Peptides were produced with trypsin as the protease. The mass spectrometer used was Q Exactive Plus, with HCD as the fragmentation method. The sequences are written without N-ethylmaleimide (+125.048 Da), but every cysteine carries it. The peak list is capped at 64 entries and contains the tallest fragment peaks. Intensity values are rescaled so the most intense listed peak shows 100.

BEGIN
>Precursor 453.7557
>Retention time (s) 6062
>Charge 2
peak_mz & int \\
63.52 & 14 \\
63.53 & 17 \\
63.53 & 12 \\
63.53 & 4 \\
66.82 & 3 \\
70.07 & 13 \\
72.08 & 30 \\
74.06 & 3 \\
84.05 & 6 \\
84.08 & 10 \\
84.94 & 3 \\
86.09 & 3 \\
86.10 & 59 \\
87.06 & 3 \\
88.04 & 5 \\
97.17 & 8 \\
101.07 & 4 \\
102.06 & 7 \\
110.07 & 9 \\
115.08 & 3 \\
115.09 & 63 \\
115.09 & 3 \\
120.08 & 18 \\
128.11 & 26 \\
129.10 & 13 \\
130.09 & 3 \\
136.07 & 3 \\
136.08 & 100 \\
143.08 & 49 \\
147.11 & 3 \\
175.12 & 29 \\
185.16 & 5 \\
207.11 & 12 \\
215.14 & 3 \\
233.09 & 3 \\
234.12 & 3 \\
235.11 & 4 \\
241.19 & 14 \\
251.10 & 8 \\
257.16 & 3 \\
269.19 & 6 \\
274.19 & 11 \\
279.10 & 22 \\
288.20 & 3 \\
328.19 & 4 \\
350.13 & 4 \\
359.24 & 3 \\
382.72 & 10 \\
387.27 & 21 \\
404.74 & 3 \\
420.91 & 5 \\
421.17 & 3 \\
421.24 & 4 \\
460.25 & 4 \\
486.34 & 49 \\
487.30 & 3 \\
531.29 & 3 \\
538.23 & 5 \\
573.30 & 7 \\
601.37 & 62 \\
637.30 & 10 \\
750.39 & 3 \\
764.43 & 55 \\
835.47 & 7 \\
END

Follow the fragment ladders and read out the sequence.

Precursor m/z = 453.7557, charge = 2+, neutral mass = 905.497 Da.

y series, reading in from the C-terminus, initial value water plus a proton (19.018):
y1 175.12: +156.10 = R
y2 274.19: +99.07 = V
y3 387.27: +113.08 = L/I
y4 486.34: +99.07 = V
y5 601.37: +115.03 = D
y6 764.43: +163.06 = Y
y7 835.47: +71.04 = A
What is left from the last y ion to MH+: 71.03 = A

Stepping through the b ions from the N-terminus, beginning from a proton (1.007):
b2 143.08: +142.07 = maybe A + A
b4 421.17: +278.09 = a gap, perhaps D + Y, or F + M, or M + M(+15.99)

Spectrum assigned to AAYDVLVR (calc. 905.497 Da). The masses do not tell L from I, so that choice is not read from the ladders.

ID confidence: almost certain, 99%
Ions assigned:
immonium Y 136.08
a2 115.09
y5 601.37
immonium L/I 86.10
y6 764.43
b2 143.08
y4 486.34
immonium V 72.08
y1 175.12
YD internal 279.10
y3 387.27
AY-CO internal 207.11
y2 274.19
y6²⁺ 382.72
YD-CO internal 251.10
y7 835.47
immonium D 88.04
AY internal 235.11
AYD internal 350.13
DVL internal 328.19
b4 421.17
y2-NH3 257.16